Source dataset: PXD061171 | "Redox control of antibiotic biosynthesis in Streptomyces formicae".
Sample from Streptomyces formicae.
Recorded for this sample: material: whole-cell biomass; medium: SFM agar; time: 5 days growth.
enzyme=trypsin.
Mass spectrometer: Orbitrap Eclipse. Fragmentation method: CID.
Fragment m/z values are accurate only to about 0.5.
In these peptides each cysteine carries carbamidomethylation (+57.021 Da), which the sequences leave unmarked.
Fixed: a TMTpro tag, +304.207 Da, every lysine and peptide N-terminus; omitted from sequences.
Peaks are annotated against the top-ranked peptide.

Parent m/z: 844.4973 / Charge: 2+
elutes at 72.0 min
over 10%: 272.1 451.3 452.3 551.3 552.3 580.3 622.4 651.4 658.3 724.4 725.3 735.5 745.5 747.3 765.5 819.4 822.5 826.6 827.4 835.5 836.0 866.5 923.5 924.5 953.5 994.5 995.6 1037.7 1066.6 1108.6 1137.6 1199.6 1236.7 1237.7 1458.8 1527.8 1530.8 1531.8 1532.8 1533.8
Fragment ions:
y1: 451.3
b1: 452.3
b2: 551.3
b2 iso1: 552.3
y2: 580.3
b3: 622.4
y3: 651.4
b4: 735.5
y4-H2O: 747.3
y4: 765.5
b5: 822.5
precursor-H2O^2: 835.5
y5: 866.5
b6: 923.5
b6 iso1: 924.5
y6: 953.5
b7: 1037.7
y7: 1066.6
b8: 1108.6
y8: 1137.6
y9: 1236.7
Ranking: {"FVALSTNAEK": "99%"}
Mods: only the fixed ones; Theoretical neutral mass: 1686.9802 Da; Matched intensity: 54%; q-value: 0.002; Order not shown by the fragments: none